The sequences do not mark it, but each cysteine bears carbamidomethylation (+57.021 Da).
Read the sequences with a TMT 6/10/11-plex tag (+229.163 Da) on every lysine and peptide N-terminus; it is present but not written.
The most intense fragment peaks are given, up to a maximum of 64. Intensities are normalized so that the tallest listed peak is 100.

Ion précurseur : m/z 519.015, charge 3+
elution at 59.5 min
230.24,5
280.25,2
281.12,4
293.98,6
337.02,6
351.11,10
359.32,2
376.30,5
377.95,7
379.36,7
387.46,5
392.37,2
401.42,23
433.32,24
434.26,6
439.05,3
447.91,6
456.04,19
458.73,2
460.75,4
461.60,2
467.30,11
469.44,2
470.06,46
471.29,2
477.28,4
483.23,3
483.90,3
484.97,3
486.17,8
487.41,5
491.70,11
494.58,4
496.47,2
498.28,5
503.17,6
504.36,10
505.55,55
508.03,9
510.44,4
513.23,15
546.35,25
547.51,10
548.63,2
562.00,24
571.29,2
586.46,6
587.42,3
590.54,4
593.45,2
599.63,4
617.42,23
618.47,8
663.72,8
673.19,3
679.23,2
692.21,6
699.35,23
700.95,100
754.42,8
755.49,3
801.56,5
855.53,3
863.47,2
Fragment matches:
ion	m/z
y1 +K	376.30
y2 +Q	504.36
y3 +L	617.42
y4 +H	754.42
y4(2+)	377.95
y5 +T	855.53
y6(2+) +I	484.97
b2(2+) +KI	351.11
b3 +T	801.56
b3(2+)	401.42
b4(2+) +H	470.06
b6(2+) +LQ	590.54
precursor-H2O(3+)	513.23
y3+i	618.47
y4+i	755.49
Candidate peptides: {"KITHLQK": "99%"}
Chemical formula: C63[13C]12H130N15[15N]3O16 | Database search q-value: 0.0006

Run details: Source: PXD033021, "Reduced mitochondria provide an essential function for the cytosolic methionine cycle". Organism(s): Paratrimastix pyriformis. Recorded for this sample: material: cells; tmt channels: differential centrifugation subcellular fractions (LOPIT). The protease here was trypsin. The spectra come from Orbitrap Fusion, and fragmentation was by CID. The fragment scans are low resolution (about ±0.5 m/z).